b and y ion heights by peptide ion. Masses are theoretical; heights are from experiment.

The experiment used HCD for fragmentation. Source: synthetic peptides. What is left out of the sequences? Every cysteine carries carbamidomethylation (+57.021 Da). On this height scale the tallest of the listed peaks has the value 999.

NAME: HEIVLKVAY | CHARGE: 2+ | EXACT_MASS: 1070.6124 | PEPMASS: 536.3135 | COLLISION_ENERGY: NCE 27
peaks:
[934.561, 260] [y8]
[890.546, 70] [b8]
[819.509, 240] [b7]
[805.518, 539] [y7]
[720.440, 400] [b6]
[692.434, 210] [y6]
[593.366, 270] [y5]
[592.345, 729] [b5]
[480.282, 190] [y4]
[479.261, 410] [b4]
[445.777, 999] [b8 2+]
[410.258, 779] [b7 2+]
[380.193, 310] [b3]
[360.724, 100] [b6 2+]
[352.187, 110] [y3]
[267.109, 989] [b2]
[253.118, 529] [y2]
[240.134, 30] [b4 2+]
[182.081, 689] [y1]

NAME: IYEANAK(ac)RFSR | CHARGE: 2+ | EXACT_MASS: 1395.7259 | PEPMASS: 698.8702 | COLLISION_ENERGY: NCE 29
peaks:
[1222.621, 180] [b10]
[1120.586, 30] [y9]
[988.521, 80] [b8]
[662.314, 40] [b6]
[642.328, 180] [y10 2+]
[591.277, 30] [b5]
[560.797, 170] [y9 2+]
[496.275, 999] [y8 2+]
[477.234, 30] [b4]
[460.757, 80] [y7 2+]
[409.219, 120] [y3]
[406.197, 130] [b3]
[403.735, 60] [y6 2+]
[277.155, 360] [b2]
[262.151, 30] [y2]
[175.119, 310] [y1]

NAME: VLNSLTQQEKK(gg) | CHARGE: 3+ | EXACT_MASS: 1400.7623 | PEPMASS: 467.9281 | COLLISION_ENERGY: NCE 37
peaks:
[1075.574, 240] [y8]
[875.458, 659] [y6]
[774.410, 240] [y5]
[646.352, 230] [y4]
[571.314, 230] [b10 2+]
[518.293, 240] [y3]
[389.251, 999] [y2]
[327.203, 220] [b3]
[261.156, 669] [y1]
[213.160, 649] [b2]

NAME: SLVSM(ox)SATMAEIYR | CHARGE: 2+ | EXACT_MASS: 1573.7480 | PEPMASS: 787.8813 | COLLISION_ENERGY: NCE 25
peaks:
[1374.639, 140] [y12]
[1275.571, 999] [y11]
[1188.539, 340] [y10]
[1041.503, 949] [y9]
[995.454, 40] [b10]
[954.471, 410] [y8]
[883.434, 669] [y7]
[782.387, 320] [y6]
[744.365, 50] [y13 2+]
[692.328, 60] [b7]
[687.823, 350] [y12 2+]
[651.346, 380] [y5]
[638.289, 360] [y11 2+]
[621.291, 50] [b6]
[594.773, 160] [y10 2+]
[580.309, 220] [y4]
[534.259, 80] [b5]
[451.266, 210] [y3]
[387.224, 90] [b4]
[338.182, 240] [y2]
[300.192, 330] [b3]
[201.123, 719] [b2]
[175.119, 110] [y1]

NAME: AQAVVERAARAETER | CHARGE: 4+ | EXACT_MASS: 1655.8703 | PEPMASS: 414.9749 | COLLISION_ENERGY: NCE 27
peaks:
[529.285, 140] [y14 3+]
[486.599, 999] [y13 3+]
[462.920, 130] [y12 3+]
[429.897, 60] [y11 3+]
[396.874, 20] [y10 3+]
[353.860, 20] [y9 3+]
[200.103, 70] [b2]
[175.119, 20] [y1]

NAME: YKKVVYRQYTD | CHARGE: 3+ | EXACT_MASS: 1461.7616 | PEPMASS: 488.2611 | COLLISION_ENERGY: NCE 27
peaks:
[944.447, 19] [y7]
[845.379, 111] [y6]
[682.315, 55] [y5]
[665.369, 796] [b10 2+]
[650.356, 111] [y10 2+]
[618.397, 37] [b5]
[614.846, 999] [b9 2+]
[586.309, 148] [y9 2+]
[533.314, 240] [b8 2+]
[522.261, 55] [y8 2+]
[519.329, 92] [b4]
[472.727, 19] [y7 2+]
[469.285, 74] [b7 2+]
[420.261, 37] [b3]
[391.234, 37] [b6 2+]
[309.702, 92] [b5 2+]
[292.166, 185] [b2]
[235.092, 370] [y2]
[134.045, 740] [y1]

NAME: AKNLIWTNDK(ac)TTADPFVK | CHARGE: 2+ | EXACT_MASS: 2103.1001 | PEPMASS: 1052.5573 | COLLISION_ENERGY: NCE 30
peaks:
[1677.848, 60] [y14]
[1614.812, 90] [b14]
[1564.764, 310] [y13]
[1378.685, 180] [y12]
[1277.637, 130] [y11]
[1226.653, 20] [b10]
[1163.594, 50] [y10]
[1048.567, 100] [y9]
[878.462, 100] [y8]
[827.477, 50] [b7]
[777.414, 70] [y7]
[726.430, 100] [b6]
[676.366, 50] [y6]
[605.329, 110] [y5]
[540.350, 260] [b5]
[490.302, 999] [y4]
[427.266, 240] [b4]
[393.250, 30] [y3]
[314.182, 120] [b3]
[246.181, 120] [y2]
[200.139, 210] [b2]
[147.113, 60] [y1]